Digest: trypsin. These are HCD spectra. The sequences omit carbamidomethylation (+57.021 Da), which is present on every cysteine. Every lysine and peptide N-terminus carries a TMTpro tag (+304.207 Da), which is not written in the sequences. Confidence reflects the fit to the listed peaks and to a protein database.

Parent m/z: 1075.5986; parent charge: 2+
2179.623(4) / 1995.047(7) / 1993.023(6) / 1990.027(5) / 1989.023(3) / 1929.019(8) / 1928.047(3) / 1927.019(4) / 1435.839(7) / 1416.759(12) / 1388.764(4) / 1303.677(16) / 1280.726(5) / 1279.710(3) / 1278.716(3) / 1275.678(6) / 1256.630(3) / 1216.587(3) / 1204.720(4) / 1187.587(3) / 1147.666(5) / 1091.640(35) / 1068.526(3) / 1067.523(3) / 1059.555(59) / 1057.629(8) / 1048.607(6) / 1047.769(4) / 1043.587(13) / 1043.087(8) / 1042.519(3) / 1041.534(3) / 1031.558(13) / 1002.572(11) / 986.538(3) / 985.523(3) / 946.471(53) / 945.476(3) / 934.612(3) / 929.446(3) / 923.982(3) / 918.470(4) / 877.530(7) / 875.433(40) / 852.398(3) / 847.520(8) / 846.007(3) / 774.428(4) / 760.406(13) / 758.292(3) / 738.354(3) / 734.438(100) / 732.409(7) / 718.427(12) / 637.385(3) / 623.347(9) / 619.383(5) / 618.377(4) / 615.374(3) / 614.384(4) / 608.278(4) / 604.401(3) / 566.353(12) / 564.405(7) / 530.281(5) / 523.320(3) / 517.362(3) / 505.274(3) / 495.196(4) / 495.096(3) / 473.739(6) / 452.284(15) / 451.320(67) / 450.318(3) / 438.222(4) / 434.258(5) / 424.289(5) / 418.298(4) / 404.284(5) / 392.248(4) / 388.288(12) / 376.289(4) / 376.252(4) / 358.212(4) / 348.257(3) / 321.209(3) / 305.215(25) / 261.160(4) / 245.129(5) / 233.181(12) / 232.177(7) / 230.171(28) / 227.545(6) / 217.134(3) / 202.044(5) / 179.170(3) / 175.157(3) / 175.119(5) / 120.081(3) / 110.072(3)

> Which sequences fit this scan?
FNGHDALPFIPADK, probability 0.99

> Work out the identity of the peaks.
451.320 y1, 566.353 y2, 637.385 y3, 734.438 y4, 847.520 y5, 1091.640 y7, 1204.720 y8, 452.284 b1, 623.347 b3, 760.406 b4, 875.433 b5, 946.471 b6, 1059.555 b7, 530.281 b7^2, 1303.677 b9, 1416.759 b10, 929.446 b6-NH3, 1042.519 b7-NH3, 424.289 a1, 732.409 a4, 918.470 a6, 1031.558 a7, 1275.678 a9, 1388.764 a10, 217.134 internal PF-CO, 245.129 internal PF, 261.160 internal FI, 358.212 internal LPF, 110.072 imm(H), 120.081 imm(F), 305.215 tag ion

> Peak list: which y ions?
y1, y2, y3, y4, y5, y7 and y8.

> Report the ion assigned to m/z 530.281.
At m/z 530.281: b7^2, corresponding to the first 7 residues (FNGHDAL), charge 2+.